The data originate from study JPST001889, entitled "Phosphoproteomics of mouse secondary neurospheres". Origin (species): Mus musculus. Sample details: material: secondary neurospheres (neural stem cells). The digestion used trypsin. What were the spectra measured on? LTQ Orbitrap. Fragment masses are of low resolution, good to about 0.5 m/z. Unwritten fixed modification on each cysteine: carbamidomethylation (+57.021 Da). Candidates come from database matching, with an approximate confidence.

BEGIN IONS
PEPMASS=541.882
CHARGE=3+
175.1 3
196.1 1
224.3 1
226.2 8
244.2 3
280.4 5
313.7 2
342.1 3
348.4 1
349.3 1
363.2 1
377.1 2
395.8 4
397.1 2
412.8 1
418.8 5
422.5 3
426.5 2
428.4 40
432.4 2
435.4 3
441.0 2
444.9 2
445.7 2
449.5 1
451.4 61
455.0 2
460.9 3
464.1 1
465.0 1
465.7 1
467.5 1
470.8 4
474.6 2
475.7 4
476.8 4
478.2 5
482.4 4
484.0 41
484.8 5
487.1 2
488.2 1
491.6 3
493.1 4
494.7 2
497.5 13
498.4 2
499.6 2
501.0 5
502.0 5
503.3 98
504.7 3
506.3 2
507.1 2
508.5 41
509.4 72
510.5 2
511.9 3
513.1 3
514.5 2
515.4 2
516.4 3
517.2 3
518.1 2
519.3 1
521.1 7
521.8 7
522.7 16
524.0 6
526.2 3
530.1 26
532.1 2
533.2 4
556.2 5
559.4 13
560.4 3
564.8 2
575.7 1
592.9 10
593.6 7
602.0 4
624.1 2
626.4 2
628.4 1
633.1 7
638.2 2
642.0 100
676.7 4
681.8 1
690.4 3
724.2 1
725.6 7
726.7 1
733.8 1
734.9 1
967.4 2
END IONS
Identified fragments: y(5) (559.4), y(7)^2+ (432.4), y(11)^2+ (642.0), y(11)^3+ (428.4), b(3) (342.1), b(11)^2+ (638.2), y(11)-98^2+ (592.9), b(6)-98 (526.2), b(9)-98 (967.4), b(13)-98^3+ or y(12)-98^3+ (451.4), p-98^3+ (509.4), y(5) isotope (560.4)
Proposed peptides:
  SSS(ph)PGQHHS(ph)PLSSR	60%
  S(ph)SSPGQHHS(ph)PLSSR	25%
  SS(ph)SPGQHHS(ph)PLSSR	10%
The doubt is over which residue is modified.
Precursor neutral mass: 1622.624 Da